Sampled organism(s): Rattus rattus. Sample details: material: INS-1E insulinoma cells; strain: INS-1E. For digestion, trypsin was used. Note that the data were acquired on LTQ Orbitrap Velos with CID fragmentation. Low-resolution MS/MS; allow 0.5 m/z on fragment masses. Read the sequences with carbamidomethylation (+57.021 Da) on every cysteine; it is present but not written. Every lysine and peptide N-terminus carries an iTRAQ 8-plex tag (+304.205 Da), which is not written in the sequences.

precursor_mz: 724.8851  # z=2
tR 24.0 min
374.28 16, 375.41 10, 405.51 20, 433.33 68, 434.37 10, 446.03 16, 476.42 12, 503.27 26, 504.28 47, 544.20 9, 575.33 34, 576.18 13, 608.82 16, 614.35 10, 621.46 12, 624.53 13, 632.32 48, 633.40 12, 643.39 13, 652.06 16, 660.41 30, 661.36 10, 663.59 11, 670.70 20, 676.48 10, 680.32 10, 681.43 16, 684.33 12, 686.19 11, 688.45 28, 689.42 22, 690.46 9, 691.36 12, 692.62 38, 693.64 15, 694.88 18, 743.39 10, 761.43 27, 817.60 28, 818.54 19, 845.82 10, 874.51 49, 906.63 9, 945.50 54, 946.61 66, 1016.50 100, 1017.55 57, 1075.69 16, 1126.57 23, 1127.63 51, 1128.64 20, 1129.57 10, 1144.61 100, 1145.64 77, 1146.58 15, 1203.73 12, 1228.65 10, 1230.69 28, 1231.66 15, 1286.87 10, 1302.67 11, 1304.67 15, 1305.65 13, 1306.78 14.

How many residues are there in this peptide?
It has 10 residues.

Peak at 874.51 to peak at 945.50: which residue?
The difference is 70.99, which corresponds to alanine (A), residue mass 71.04.

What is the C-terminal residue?
Arginine, R.

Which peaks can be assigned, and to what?
374.28 y3, 433.33 b1, 434.37 b1 iso1, 476.42 a2, 503.27 y4, 504.28 b2, 575.33 b3, 576.18 b3 iso1, 614.35 y5-H2O, 632.32 y5, 633.40 y5 iso1, 688.45 b4, 743.39 y6-H2O, 761.43 y6, 817.60 b5, 818.54 b5 iso1, 874.51 y7, 945.50 y8, 946.61 b6, 1016.50 y9, 1017.55 y9 iso1, 1075.69 b7, 1203.73 b8

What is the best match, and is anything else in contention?
QAALEEEQAR
ID confidence: 0.99

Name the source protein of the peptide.
Phosphatidylinositol-binding clathrin assembly protein (Picalm, O55012, Rattus norvegicus), residues 325 to 334.

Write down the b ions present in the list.
b1, b2, b3, b4, b5, b6, b7 and b8.

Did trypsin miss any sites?
No site was missed.

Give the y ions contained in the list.
y3, y4, y5, y6, y7, y8 and y9.